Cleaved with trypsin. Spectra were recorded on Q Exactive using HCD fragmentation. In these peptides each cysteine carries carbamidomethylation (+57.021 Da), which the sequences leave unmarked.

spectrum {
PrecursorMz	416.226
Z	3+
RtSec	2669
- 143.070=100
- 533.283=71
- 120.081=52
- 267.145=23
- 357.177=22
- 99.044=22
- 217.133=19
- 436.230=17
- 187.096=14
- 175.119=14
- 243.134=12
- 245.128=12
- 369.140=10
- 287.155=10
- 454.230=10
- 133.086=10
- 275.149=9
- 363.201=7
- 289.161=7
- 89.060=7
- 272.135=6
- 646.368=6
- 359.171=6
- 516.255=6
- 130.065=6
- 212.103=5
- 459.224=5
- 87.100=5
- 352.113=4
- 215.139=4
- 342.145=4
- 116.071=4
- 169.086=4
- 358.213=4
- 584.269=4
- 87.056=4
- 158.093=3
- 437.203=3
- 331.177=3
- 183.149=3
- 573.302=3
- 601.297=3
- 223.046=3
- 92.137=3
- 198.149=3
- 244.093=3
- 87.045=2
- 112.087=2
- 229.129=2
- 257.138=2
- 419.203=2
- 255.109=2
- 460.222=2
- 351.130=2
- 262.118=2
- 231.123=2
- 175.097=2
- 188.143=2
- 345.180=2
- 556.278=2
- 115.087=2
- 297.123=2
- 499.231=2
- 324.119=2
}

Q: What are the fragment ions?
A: y1 (175.119), y2 (289.161), y3 (436.230), y4 (533.283), y4++ (267.145), y5 (646.368), b2 (243.134), b3 (357.177), b4 (454.230), b5 (601.297), y1-NH3 (158.093), y2-NH3 (272.135), y3-NH3 (419.203), y4-NH3 (516.255), b4-NH3 (437.203), b5-NH3 (584.269), a2 (215.139), a5 (573.302), internal-NP (212.103), internal-PF-CO (217.133), internal-EN (244.093), internal-PF (245.128), internal-FN (262.118), internal-PFL (358.213), internal-NPF (359.171), immonium N (87.056), immonium R-NH3 (112.087), immonium F (120.081)

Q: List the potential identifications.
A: IENPFLPFNR (confidence 99%)

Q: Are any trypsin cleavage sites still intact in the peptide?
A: Missed sites: 0.

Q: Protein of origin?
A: Glycosylase (ROSINTL182_08557, C7GF52), residues 177 to 186; the same sequence is also encoded elsewhere (other genes: 2).

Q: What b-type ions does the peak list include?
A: b2, b3, b4 and b5.

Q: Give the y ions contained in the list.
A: y1, y2, y3, y4 and y5.